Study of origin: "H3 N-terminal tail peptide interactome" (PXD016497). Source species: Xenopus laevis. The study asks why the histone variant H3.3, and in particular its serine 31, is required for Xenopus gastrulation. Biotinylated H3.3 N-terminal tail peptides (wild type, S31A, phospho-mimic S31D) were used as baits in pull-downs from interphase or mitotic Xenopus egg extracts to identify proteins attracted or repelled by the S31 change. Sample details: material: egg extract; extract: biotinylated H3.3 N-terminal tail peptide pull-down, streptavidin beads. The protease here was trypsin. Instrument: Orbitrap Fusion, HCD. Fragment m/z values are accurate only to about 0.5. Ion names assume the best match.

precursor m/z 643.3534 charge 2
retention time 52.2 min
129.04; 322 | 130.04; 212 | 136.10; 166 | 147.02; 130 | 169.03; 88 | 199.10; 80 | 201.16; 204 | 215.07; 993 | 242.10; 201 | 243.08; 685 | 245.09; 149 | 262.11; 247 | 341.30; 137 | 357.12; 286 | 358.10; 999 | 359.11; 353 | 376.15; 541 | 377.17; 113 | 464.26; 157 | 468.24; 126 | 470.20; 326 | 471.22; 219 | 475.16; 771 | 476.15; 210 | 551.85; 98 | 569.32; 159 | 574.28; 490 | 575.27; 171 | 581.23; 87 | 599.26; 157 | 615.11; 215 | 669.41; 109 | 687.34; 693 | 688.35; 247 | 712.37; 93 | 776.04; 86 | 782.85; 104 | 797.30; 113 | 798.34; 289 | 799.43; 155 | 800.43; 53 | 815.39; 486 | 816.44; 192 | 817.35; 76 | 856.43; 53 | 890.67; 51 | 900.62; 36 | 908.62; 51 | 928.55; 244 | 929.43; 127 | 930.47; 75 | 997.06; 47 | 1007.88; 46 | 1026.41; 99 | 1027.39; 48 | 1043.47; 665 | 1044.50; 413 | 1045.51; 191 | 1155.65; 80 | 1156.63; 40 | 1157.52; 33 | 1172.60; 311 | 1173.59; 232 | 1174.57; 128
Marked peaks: {"y1": 147.02, "y2": 262.11, "y3": 376.15, "y4": 475.16, "y5": 574.28, "y6": 687.34, "y7": 815.39, "y8": 928.55, "y9": 1043.47, "y10": 1172.60, "b2": 243.08, "b3": 358.10, "b4": 471.22, "b5": 599.26, "b6": 712.37, "y1-H2O": 129.04, "y2-NH3": 245.09, "y7-NH3": 798.34, "y10-NH3": 1155.65, "b5-H2O": 581.23, "a2": 215.07, "b3 13C": 359.11, "y3 13C": 377.17, "y4 13C": 476.15, "y5 13C": 575.27, "y6 13C": 688.35, "y7-NH3 13C": 799.43, "y7 13C": 816.44, "y8 13C": 929.43, "y9 13C": 1044.50, "y10-NH3 13C": 1156.63, "y10 13C": 1173.59}
Ranking:
1) IEDLQLVVNDK (secure, 99%)
Modifications: none; Chemical formula: C56H96N14O20; Calculated mass: 1284.6925 Da; Precursor error: -0.2 ppm; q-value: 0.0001; Precursor neutral mass: 1284.692 Da